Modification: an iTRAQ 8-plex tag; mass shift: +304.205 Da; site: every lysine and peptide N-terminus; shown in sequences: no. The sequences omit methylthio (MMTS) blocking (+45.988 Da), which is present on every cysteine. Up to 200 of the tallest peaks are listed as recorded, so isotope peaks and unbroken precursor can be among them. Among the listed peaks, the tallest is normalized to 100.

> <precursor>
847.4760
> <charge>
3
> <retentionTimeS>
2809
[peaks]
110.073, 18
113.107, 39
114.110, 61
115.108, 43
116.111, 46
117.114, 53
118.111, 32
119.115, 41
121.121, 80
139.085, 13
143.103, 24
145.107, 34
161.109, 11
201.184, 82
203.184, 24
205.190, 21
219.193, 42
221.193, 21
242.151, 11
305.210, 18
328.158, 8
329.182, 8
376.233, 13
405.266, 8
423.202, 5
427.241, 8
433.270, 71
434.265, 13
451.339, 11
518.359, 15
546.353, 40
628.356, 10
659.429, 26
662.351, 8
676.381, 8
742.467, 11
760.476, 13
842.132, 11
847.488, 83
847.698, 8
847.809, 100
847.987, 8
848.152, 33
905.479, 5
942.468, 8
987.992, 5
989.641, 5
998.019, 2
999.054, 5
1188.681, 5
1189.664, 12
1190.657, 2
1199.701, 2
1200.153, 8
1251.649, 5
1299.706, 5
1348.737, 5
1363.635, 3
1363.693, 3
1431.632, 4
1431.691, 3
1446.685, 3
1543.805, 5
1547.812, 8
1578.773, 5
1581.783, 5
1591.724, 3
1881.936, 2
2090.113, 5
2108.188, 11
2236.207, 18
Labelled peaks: 1251.649 = y8 | 1881.936 = y14 | 998.019 = y15++ | 2108.188 = y16 | 433.270 = b1 | 546.353 = b2 | 659.429 = b3 | 760.476 = b4 | 2090.113 = b16 | 676.381 = y3-H2O | 742.467 = b4-H2O | 405.266 = a1 | 518.359 = a2 | 329.182 = int LSQ | 305.210 = cleaved tag | 113.107 = reporter ion | 114.110 = reporter ion | 115.108 = reporter ion | 116.111 = reporter ion | 117.114 = reporter ion | 118.111 = reporter ion | 119.115 = reporter ion | 121.121 = reporter ion
First choice: QLLTLSSELSQARDENK
Match probability: 0.90
Runners-up: none
Precursor mass error: -0.2 ppm; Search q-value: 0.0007; Protein match: Ezrin (EZR, P15311); Residues: 530-546; Protein's organism: Homo sapiens; Precursor neutral mass: 2539.406 Da; Stretches of unproven order: L5-L9, S10-N16

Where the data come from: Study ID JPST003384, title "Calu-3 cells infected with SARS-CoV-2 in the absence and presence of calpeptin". Organism(s): Homo sapiens. Recorded for this sample: strain: Calu-3; material: cells. Peptides were generated by digestion with trypsin. What were the spectra measured on? TripleTOF 5600.